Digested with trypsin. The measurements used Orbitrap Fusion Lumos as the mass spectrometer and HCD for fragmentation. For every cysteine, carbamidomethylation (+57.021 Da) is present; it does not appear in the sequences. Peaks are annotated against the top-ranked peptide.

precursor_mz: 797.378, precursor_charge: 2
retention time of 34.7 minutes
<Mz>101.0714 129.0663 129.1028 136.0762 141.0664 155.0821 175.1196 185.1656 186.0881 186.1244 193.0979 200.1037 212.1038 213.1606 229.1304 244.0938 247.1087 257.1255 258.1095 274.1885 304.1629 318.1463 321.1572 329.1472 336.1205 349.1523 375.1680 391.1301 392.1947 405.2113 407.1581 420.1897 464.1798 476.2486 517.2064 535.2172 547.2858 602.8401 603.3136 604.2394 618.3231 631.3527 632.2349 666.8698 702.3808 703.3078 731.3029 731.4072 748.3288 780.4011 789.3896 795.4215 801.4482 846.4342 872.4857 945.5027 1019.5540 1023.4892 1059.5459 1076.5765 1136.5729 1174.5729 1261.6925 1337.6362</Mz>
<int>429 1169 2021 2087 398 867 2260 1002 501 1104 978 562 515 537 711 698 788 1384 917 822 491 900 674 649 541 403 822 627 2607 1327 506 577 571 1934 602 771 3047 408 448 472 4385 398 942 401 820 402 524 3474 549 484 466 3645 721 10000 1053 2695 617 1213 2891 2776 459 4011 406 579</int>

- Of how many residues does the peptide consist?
  Residues: 16.

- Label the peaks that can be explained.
  175.12 (y1 +R); 618.32 (y6); 731.41 (y7 +L); 846.43 (y8 +D); 945.50 (y9 +V); 1059.55 (y10 +N); 1174.57 (y11 +D); 1337.64 (y12 +Y); 129.07 (b2 +AG); 200.10 (b3 +A); 257.13 (b4 +G); 420.19 (b5 +Y); 535.22 (b6 +D); 748.33 (b8 +NV); 229.13 (y2-NH3); 517.21 (b6-H2O); 632.23 (b7-NH3); 731.30 (b8-NH3); 101.07 (a2); 392.19 (a5); 186.09 (GAG internal); 329.15 (DNV internal); 336.12 (GYD internal); 349.15 (GAGY internal); 407.16 (AGYD internal); 136.08 (immonium Y)

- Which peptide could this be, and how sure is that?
  1. AGAGYDNVDLEAATAR, 98%

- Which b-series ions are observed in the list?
  b2, b3, b4, b5, b6 and b8.

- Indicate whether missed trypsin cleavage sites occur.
  No missed cleavages.